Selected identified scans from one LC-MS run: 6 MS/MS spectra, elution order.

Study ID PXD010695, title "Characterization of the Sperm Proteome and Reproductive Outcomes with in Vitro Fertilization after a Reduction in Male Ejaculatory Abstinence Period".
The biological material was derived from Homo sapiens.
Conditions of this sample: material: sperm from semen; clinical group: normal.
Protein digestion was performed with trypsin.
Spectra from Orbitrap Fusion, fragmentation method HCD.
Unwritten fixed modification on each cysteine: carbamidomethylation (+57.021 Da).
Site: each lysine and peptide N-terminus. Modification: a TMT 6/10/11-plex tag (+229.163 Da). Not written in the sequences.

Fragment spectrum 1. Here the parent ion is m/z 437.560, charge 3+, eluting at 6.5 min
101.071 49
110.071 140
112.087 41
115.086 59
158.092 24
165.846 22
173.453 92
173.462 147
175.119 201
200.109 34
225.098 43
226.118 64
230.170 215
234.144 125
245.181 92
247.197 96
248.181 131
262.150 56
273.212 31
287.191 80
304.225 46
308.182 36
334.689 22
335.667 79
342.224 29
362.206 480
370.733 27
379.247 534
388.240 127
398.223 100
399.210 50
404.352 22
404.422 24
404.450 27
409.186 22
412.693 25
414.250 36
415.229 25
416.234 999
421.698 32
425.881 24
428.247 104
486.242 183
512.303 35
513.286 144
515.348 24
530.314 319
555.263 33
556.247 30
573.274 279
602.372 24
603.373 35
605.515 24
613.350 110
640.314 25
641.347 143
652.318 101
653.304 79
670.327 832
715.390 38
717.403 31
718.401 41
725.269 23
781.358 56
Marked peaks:
- y(1), 175.12
- y(2), 262.15
- y(3), 399.21
- y(3)^2, 200.11
- y(4), 486.24
- y(5), 573.27
- y(6), 670.33
- y(6)^2, 335.67
- b(1), 287.19
- b(2), 416.23
- b(3), 513.29
- b(4), 641.35
- y(1)-17, 158.09
- y(5)-18, 555.26
- y(5)-17, 556.25
- y(6)-18, 652.32
- y(6)-17, 653.30
- y(7)-17, 781.36
- b(2)-18, 398.22
- a(2), 388.24
- a(4), 613.35
- internal SH, 225.10
- internal PQ, 226.12
- internal PSSH, 409.19
- imm(Q), 101.07
- imm(H), 110.07
- imm(R-17), 112.09
- tag ion, 230.17
Peptide: GEPQPSSHSR (99%)
Molecular formula: C51[13C]4H88N17[15N]O19
Intensity explained: 60%
Backbone bonds with an ion: 9 of 9
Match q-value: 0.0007
Species: Homo sapiens

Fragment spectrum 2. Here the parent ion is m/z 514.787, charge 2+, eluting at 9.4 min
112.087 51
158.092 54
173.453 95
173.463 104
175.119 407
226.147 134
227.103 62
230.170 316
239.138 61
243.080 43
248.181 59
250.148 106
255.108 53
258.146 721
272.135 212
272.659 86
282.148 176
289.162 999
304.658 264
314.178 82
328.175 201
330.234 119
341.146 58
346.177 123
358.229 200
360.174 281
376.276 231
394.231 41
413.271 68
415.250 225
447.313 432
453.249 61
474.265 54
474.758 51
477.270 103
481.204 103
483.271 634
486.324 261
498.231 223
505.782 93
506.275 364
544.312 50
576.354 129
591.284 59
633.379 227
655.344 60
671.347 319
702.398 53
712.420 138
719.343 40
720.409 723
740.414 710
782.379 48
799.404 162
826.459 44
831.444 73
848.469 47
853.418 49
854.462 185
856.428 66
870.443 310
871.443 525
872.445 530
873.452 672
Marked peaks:
- y(1), 175.12
- y(2), 289.16
- y(6), 671.35
- b(1), 358.23
- b(2), 415.25
- b(5), 740.41
- b(6), 854.46
- y(1)-17, 158.09
- y(2)-17, 272.14
- y(4)-17, 498.23
- a(1), 330.23
- a(3), 486.32
- a(5), 712.42
- a(6), 826.46
- prec-18^2, 505.78
- prec-17^2, 506.28
- internal PEN, 341.15
- imm(R-17), 112.09
- tag ion, 230.17
Peptide: QGVPENR (85%) / something else (15%)
Molecular formula: C40[13C]4H74N13[15N]O14
Intensity explained: 38%
Backbone bonds with an ion: 4 of 6
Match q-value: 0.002
Species: Homo sapiens

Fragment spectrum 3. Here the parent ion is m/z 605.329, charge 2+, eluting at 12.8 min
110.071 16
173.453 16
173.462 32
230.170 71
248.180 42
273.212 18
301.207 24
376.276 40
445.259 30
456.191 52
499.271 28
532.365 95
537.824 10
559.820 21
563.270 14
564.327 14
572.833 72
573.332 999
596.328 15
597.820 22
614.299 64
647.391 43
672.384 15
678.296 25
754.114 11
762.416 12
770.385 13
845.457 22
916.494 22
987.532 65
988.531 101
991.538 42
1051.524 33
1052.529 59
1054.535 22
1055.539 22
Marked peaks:
- y(1), 376.28
- y(3), 532.37
- y(4), 647.39
- y(5), 762.42
- b(1), 301.21
- b(3), 563.27
- b(4), 678.30
- y(6)-64, 845.46
- b(3)-64, 499.27
- b(4)-64, 614.30
- b(6)-64, 770.39
- a(1), 273.21
- prec-64^2, 573.33
- prec-18^2, 596.33
- tag ion, 230.17
Peptide: AM(+15.99)DDGVK (90%)
Molecular formula: C45[13C]8H90N10[15N]2O17S
Intensity explained: 67%
Backbone bonds with an ion: 5 of 6
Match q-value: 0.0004
Species: Homo sapiens

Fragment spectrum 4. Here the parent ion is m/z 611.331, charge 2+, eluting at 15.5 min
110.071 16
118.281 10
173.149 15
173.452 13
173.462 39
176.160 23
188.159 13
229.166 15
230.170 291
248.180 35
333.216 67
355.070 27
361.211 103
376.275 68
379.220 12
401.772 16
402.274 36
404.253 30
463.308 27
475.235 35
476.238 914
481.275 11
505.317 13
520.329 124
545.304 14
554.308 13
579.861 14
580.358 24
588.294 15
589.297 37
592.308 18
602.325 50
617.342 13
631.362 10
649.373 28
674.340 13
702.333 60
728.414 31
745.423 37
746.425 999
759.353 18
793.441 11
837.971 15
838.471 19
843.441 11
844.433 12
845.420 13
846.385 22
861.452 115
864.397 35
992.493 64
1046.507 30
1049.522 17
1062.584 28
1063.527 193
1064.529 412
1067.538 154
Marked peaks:
- y(1), 376.28
- y(2), 463.31
- y(3), 520.33
- y(4), 649.37
- y(5), 746.43
- y(6), 861.45
- b(1), 361.21
- b(2), 476.24
- b(4), 702.33
- b(5), 759.35
- b(6), 846.39
- y(4)-18, 631.36
- y(5)-18, 728.41
- y(6)-18, 843.44
- y(6)-17, 844.43
- a(1), 333.22
- a(4), 674.34
- prec-18^2, 602.33
- tag ion, 230.17
Peptide: MDPEGSK (99%)
Molecular formula: C46[13C]8H90N10[15N]2O17S
Intensity explained: 66%
Backbone bonds with an ion: 6 of 6
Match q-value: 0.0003
Species: Homo sapiens

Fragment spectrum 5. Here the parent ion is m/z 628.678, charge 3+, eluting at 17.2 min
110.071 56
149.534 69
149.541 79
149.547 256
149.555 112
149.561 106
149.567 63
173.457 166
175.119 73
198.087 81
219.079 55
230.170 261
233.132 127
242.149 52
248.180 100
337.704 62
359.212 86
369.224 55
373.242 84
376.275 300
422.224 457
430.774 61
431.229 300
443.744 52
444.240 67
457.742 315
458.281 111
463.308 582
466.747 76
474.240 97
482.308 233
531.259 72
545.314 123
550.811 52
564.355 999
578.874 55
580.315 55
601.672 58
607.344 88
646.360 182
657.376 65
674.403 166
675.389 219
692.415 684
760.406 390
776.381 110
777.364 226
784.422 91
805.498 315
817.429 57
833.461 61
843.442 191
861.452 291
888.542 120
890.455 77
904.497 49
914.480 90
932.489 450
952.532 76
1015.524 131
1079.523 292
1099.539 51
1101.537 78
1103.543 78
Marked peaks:
- y(1), 376.28
- y(2), 463.31
- y(3), 564.36
- y(4), 692.42
- y(5), 805.50
- y(6), 952.53
- b(1), 359.21
- b(2), 458.28
- b(3), 545.31
- b(4), 646.36
- b(5), 760.41
- b(6), 861.45
- b(7), 932.49
- b(8), 1079.52
- y(4)-18, 674.40
- y(4)-17, 675.39
- y(4)-18^2, 337.70
- b(6)-18, 843.44
- b(7)-18, 914.48
- b(8)-64, 1015.52
- a(6), 833.46
- a(7), 904.50
- prec-64^3, 607.34
- internal AM(+15.99), 219.08
- internal IQ, 242.15
- tag ion, 230.17
Peptide: EVSTNTAM(+15.99)IQTSK (99%)
Molecular formula: C73[13C]8H140N18[15N]2O28S
Intensity explained: 59%
Backbone bonds with an ion: 12 of 12
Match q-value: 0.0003
Species: Homo sapiens

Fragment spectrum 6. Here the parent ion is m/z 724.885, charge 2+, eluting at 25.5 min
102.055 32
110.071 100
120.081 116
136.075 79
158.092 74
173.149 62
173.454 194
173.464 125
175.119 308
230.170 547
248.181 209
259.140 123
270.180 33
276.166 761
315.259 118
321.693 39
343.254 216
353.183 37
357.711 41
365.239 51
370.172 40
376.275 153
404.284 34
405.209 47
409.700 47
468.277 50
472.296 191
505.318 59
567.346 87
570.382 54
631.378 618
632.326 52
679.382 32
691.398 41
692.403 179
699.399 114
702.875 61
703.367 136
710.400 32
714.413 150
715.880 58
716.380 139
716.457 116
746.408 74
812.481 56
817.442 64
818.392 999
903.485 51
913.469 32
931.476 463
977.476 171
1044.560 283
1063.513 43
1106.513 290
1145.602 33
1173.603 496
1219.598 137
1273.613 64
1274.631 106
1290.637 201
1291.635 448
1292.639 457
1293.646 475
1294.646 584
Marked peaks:
- y(1), 175.12
- y(2), 276.17
- y(3), 405.21
- y(5), 631.38
- y(6), 746.41
- y(7), 817.44
- y(8), 977.48
- y(9), 1106.51
- b(1), 343.25
- b(2), 472.30
- b(3), 632.33
- b(4), 703.37
- b(5), 818.39
- b(6), 931.48
- b(7), 1044.56
- b(8), 1173.60
- y(1)-17, 158.09
- y(2)-17, 259.14
- b(6)-18, 913.47
- a(1), 315.26
- a(6), 903.49
- a(8), 1145.60
- prec-18^2, 715.88
- imm(E), 102.06
- tag ion, 230.17
Peptide: LECADLLETR (99%)
Molecular formula: C58[13C]4H106N15[15N]O21S
Intensity explained: 55%
Backbone bonds with an ion: 9 of 9
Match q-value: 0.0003
Species: Homo sapiens